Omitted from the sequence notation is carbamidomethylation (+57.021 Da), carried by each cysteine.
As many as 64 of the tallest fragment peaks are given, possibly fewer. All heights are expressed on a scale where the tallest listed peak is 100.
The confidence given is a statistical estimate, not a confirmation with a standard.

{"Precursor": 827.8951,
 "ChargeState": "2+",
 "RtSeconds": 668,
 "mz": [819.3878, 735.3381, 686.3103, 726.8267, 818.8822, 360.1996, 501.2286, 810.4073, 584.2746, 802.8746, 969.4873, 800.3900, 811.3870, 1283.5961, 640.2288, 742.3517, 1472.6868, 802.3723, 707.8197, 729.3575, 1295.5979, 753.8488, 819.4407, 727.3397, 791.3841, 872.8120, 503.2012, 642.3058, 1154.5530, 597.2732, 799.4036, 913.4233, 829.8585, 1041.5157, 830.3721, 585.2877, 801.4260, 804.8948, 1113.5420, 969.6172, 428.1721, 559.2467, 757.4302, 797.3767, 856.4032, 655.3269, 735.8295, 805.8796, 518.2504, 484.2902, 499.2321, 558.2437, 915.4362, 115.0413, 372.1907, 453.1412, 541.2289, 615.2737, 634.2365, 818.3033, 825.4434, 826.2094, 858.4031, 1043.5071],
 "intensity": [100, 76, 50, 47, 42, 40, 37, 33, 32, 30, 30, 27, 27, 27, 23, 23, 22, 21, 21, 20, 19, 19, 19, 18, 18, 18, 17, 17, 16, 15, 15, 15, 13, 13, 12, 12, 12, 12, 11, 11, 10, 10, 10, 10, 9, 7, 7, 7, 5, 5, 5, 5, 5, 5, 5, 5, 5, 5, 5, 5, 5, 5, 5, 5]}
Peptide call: GKGEENAINSASHGAGR
Estimated confidence: secure
Next best: nothing close
Mass error: -3.8 ppm
Matched intensity: 51%
Observed mass: 1653.776 Da
Peak assignments: 360.1996 [y4] | 655.3269 [y7] | 742.3517 [y8] | 856.4032 [y9] | 969.4873 [y10] | 1154.5530 [y12] | 1283.5961 [y13] | 642.3058 [y13^2+] | 735.3381 [y15^2+] | 372.1907 [b4] | 501.2286 [b5] | 615.2737 [b6] | 686.3103 [b7] | 799.4036 [b8] | 913.4233 [b9] | 1295.5979 [b13] | 726.8267 [y15-NH3^2+] | 597.2732 [b6-H2O] | 818.8822 [precursor-H2O^2+] | 819.3878 [precursor-NH3^2+]

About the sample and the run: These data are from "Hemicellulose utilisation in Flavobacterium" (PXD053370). Origin (species): Flavobacterium sp. F52. Sample conditions: strain: DSM2064 (UW101); material: whole cells; medium: minimal A medium with xyloglucan. Protease used: trypsin. The measurements were made on Orbitrap Fusion.